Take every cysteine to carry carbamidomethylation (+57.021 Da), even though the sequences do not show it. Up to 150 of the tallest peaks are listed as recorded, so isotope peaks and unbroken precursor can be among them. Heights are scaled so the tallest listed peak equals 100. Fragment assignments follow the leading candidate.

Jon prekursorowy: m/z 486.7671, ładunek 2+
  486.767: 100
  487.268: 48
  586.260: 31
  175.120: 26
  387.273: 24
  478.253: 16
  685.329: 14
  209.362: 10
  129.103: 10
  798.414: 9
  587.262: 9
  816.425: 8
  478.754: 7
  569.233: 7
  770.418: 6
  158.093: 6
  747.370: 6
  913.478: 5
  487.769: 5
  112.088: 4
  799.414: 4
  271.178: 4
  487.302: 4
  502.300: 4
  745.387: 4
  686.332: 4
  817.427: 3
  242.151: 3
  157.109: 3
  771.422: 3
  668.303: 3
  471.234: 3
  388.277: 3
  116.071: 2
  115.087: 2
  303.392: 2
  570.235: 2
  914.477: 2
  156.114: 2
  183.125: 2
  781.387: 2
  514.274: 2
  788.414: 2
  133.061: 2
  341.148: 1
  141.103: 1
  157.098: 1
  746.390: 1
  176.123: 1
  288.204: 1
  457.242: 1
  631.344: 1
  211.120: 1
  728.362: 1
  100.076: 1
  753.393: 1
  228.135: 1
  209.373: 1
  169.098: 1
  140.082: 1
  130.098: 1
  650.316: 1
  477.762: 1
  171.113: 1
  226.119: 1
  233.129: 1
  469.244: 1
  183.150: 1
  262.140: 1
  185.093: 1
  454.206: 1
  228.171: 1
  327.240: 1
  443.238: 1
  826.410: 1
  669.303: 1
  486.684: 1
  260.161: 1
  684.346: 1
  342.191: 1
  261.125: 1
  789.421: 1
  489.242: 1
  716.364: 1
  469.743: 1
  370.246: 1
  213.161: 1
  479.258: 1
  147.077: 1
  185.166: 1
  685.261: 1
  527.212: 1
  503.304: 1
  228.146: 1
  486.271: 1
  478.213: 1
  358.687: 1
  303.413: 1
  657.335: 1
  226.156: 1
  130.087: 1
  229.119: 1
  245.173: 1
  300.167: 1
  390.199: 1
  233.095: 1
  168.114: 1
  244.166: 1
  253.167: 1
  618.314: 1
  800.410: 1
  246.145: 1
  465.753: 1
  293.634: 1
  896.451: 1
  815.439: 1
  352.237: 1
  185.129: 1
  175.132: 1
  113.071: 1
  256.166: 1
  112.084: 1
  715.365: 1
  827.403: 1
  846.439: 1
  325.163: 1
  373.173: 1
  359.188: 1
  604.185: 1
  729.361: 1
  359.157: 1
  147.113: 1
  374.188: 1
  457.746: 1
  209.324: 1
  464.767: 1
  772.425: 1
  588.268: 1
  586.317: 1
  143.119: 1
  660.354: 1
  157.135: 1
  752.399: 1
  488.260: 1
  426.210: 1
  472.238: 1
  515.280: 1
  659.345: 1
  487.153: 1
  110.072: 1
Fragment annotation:
imm R-NH3: 112.088
y1-H2O: 157.109
y1-NH3: 158.093
y1: 175.120
y1 isotope: 176.123
VL-CO internal: 185.166
b2-NH3: 211.120
VL internal: 213.161
b2: 228.146
y2-NH3: 271.178
y2: 288.204
b5++: 293.634
b3-NH3: 325.163
b3: 342.191
y3-NH3: 370.246
y3: 387.273
y3 isotope: 388.277
a4: 443.238
b4-NH3: 454.206
b4: 471.234
b4 isotope: 472.238
p-H2O++: 477.762
p-NH3++: 478.253
p-NH3++ isotope: 478.754
p-NH3++ 2nd isotope: 479.258
p++: 486.767
p++ isotope: 487.268
p++ 2nd isotope: 487.769
y4: 502.300
y4 isotope: 503.304
b5-NH3: 569.233
b5-NH3 isotope: 570.235
b5: 586.260
b5 isotope: 587.262
b5 2nd isotope: 588.268
y5: 631.344
a6: 657.335
b6-NH3: 668.303
b6-NH3 isotope: 669.303
b6: 685.329
b6 isotope: 686.332
y6-NH3: 728.362
y6-NH3 isotope: 729.361
y6: 745.387
y6 isotope: 746.390
a7: 770.418
a7 isotope: 771.422
a7 2nd isotope: 772.425
b7-NH3: 781.387
b7: 798.414
b7 isotope: 799.414
y7: 816.425
y7 isotope: 817.427
Interpretation: RANEDVLR (high, 99%)
Calculated monoisotopic mass: 971.5148 Da; Precursor error: +4.9 ppm; Explained intensity: 78%; Cleavages seen: 7 of 7; Observed mass: 971.520 Da

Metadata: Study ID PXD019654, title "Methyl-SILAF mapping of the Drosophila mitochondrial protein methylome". The sample was obtained from Drosophila melanogaster. Proteins were subjected to digestion with trypsin. The experiment used HCD for fragmentation.